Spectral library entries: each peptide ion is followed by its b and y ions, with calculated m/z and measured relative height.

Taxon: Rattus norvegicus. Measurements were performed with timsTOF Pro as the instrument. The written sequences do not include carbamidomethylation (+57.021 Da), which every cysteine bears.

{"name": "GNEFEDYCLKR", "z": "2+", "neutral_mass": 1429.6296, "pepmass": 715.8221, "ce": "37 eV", "data": [[577.2253, 100, "b(5)+"], [983.4615, 96, "y(7)+"], [576.3286, 90, "y(4)+"], [1130.5299, 70, "y(8)+"], [739.3920, 63, "y(5)+"], [854.4189, 56, "y(6)+"], [1128.4303, 55, "b(9)+"], [301.1143, 53, "b(3)+"], [692.2522, 48, "b(6)+"], [1259.5725, 29, "y(9)+"]]}

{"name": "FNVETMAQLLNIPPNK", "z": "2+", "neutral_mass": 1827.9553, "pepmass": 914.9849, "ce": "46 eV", "data": [[455.2613, 100, "y(4)+"], [682.3882, 99, "y(6)+"], [591.2773, 85, "b(5)+"], [358.2085, 81, "y(3)+"], [490.2296, 71, "b(4)+"], [795.4723, 67, "y(7)+"], [1238.6925, 62, "y(11)+"], [361.1870, 49, "b(3)+"], [1036.6150, 49, "y(9)+"], [722.3178, 40, "b(6)+"], [1471.7614, 38, "b(13)+"], [908.5564, 33, "y(8)+"], [1147.5817, 27, "b(10)+"], [1107.6521, 12, "y(10)+"]]}

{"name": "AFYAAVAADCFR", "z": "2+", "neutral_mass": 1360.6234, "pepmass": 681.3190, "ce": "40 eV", "data": [[668.2820, 100, "y(5)+"], [739.3192, 93, "y(6)+"], [909.4247, 90, "y(8)+"], [597.2449, 87, "y(4)+"], [382.1761, 84, "b(3)+"], [838.3876, 82, "y(7)+"], [980.4619, 69, "y(9)+"], [524.2504, 66, "b(5)+"], [453.2133, 58, "b(4)+"], [482.2180, 43, "y(3)+"], [623.3188, 43, "b(6)+"], [1143.5251, 19, "y(10)+"]]}

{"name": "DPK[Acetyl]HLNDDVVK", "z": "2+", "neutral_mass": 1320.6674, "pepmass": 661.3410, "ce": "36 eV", "data": [[939.4894, 100, "y(8)+"], [575.3035, 99, "y(5)+"], [862.4053, 97, "b(7)+"], [802.4305, 84, "y(7)+"], [383.1925, 78, "b(3)+"], [633.3355, 78, "b(5)+"], [747.3784, 75, "b(6)+"], [246.1812, 74, "y(2)+"], [460.2766, 70, "y(4)+"], [689.3464, 65, "y(6)+"], [1109.5950, 63, "y(9)+"], [977.4323, 56, "b(8)+"], [1175.5691, 56, "b(10)+"], [520.2514, 49, "b(4)+"], [1076.5007, 46, "b(9)+"], [345.2496, 26, "y(3)+"]]}

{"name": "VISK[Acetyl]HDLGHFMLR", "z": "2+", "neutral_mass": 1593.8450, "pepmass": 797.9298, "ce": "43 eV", "data": [[988.5033, 100, "y(8)+"], [213.1598, 70, "b(2)+"], [760.3923, 67, "y(6)+"], [566.3119, 60, "y(4)+"], [300.1918, 58, "b(3)+"], [703.3708, 49, "y(5)+"], [873.4764, 48, "y(7)+"], [835.4672, 47, "b(7)+"], [288.2030, 47, "y(2)+"], [607.3562, 44, "b(5)+"], [419.2435, 41, "y(3)+"], [722.3832, 41, "b(6)+"], [1295.6677, 36, "y(10)+"], [470.2973, 32, "b(4)+"], [1382.6997, 31, "y(11)+"], [1125.5623, 28, "y(9)+"], [892.4887, 28, "b(8)+"], [1029.5476, 19, "b(9)+"], [1176.6160, 16, "b(10)+"], [1307.6565, 13, "b(11)+"]]}

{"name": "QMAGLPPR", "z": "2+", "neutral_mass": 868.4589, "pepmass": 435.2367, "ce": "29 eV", "data": [[695.3545, 100, "b(7)+"], [369.2245, 95, "y(3)+"], [272.1717, 58, "y(2)+"], [482.3085, 56, "y(4)+"], [610.3671, 54, "y(6)+"], [598.3018, 54, "b(6)+"], [539.3300, 47, "y(5)+"], [741.4076, 32, "y(7)+"]]}

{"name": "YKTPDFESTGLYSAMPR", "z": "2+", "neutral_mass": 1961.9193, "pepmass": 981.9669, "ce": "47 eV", "data": [[272.1717, 100, "y(2)+"], [837.4287, 69, "y(7)+"], [561.2814, 56, "y(5)+"], [393.2133, 48, "b(3)+"], [1211.5725, 46, "y(11)+"], [605.2930, 45, "b(5)+"], [1082.5299, 41, "y(10)+"], [881.4040, 38, "b(7)+"], [752.3614, 31, "b(6)+"], [724.3447, 25, "y(6)+"], [1570.7206, 17, "y(14)+"], [1069.4836, 16, "b(9)+"], [1358.6409, 7, "y(12)+"]]}

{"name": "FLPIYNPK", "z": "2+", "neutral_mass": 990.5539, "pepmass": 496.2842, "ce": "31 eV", "data": [[731.4086, 100, "y(6)+"], [521.2719, 92, "y(4)+"], [634.3599, 87, "b(5)+"], [634.3559, 83, "y(5)+"], [244.1656, 79, "y(2)+"], [471.2966, 60, "b(4)+"], [358.2085, 48, "y(3)+"], [358.2125, 46, "b(3)+"]]}

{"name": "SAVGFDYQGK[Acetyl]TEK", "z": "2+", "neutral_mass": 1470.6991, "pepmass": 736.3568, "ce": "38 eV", "data": [[604.3301, 100, "y(5)+"], [895.4520, 71, "y(7)+"], [868.3835, 65, "b(8)+"], [1010.4789, 60, "y(8)+"], [1157.5474, 54, "y(9)+"], [315.1663, 49, "b(4)+"], [258.1448, 48, "b(3)+"], [276.1554, 45, "y(2)+"], [1214.5688, 41, "y(10)+"], [1196.5582, 38, "b(11)+"], [462.2347, 36, "b(5)+"], [732.3887, 36, "y(6)+"], [740.3250, 35, "b(7)+"], [577.2617, 33, "b(6)+"], [547.3086, 32, "y(4)+"], [377.2031, 30, "y(3)+"], [925.4050, 27, "b(9)+"], [1095.5105, 16, "b(10)+"], [1325.6008, 16, "b(12)+"], [1313.6372, 6, "y(11)+"]]}

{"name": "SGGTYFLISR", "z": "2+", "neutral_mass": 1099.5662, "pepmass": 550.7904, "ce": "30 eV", "data": [[303.1299, 100, "b(4)+"], [635.3875, 98, "y(5)+"], [375.2350, 90, "y(3)+"], [899.4985, 66, "y(7)+"], [798.4509, 63, "y(6)+"], [613.2617, 53, "b(6)+"], [488.3191, 51, "y(4)+"], [726.3457, 49, "b(7)+"]]}